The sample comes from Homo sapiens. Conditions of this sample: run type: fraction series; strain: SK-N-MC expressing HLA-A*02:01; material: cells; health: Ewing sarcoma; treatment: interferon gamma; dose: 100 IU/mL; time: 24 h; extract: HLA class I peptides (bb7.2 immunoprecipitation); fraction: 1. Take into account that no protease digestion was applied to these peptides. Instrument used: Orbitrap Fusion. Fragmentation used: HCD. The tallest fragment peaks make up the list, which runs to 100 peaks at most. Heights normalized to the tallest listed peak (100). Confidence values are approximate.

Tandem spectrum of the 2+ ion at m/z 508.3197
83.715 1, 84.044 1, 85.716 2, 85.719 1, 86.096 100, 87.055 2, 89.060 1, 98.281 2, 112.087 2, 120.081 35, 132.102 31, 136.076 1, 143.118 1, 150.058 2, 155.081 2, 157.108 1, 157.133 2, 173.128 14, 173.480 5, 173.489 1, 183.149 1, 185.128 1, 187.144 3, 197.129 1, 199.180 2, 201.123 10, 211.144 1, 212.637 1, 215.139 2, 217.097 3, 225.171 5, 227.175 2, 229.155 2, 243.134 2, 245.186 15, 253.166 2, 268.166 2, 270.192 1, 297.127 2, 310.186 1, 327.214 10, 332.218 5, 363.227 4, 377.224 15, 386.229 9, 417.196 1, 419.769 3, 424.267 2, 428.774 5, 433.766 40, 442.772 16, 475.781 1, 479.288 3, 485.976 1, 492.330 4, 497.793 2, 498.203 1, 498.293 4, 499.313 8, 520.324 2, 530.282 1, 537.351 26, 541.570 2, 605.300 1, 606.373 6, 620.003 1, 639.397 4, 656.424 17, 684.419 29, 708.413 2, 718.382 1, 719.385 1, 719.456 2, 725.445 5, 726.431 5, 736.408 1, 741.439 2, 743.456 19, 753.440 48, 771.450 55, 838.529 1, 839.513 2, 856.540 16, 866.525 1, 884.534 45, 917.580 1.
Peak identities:
mz,ion
132.10,y1 +L
245.19,y2 +L
332.22,y3 +S
479.29,y4 +F
270.19,b2 +RL
327.21,b3 +G
424.27,b4 +P
212.64,b4++
537.35,b5 +L
684.42,b6 +F
771.45,b7 +S
386.23,b7++
884.53,b8 +L
442.77,b8++
227.18,y2-H2O
253.17,b2-NH3
310.19,b3-NH3
520.32,b5-NH3
753.44,b7-H2O
377.22,b7-H2O++
866.53,b8-H2O
433.77,b8-H2O++
656.42,a6
743.46,a7
856.54,a8
499.31,precursor-H2O++
155.08,internal GP
173.13,internal SL-CO
183.15,internal PL-CO
201.12,internal SL
211.14,internal PL
268.17,internal LGP
86.10,imm. L/I
112.09,imm. R-NH3
120.08,imm. F
Top candidate: RLGPLFSLL
ID confidence: confident, 99%
Modifications: none; Molecular formula: C49H82N12O11; Calculated monoisotopic mass: 1014.6226 Da; Explained intensity: 84%; Protein: 26S proteasome non-ATPase regulatory subunit 5 (PSMD5, Q16401); Position in protein: 45-53; Neutral mass: 1014.625 Da; Stretches of unproven order: R1-L2